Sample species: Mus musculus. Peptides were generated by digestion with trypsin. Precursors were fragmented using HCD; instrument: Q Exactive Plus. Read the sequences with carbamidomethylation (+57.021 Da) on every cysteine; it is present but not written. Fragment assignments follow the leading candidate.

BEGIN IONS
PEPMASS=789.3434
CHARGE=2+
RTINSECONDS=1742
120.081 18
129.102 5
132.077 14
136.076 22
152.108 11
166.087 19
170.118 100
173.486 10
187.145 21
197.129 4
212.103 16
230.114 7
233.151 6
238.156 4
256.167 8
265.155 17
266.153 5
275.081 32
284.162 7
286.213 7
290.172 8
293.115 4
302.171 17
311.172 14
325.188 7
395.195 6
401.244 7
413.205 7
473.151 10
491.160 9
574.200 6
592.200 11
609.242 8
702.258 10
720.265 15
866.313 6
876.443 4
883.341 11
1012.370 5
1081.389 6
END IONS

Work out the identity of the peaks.
166.087 y1 +F; 265.155 y2 +V; 275.081 b2 +NC; 491.160 b4 +SE; 592.200 b5 +T; 720.265 b6 +Q; 883.341 b7 +Y; 1012.370 b8 +E; 473.151 b4-H2O; 574.200 b5-H2O; 702.258 b6-H2O; 866.313 b7-NH3; 1081.389 b9-H2O; 120.081 Imm-F; 136.076 Imm-Y

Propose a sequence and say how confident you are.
{"NCSETQYESK[hydroxyisobutyryl]VF": "probable, 90%"}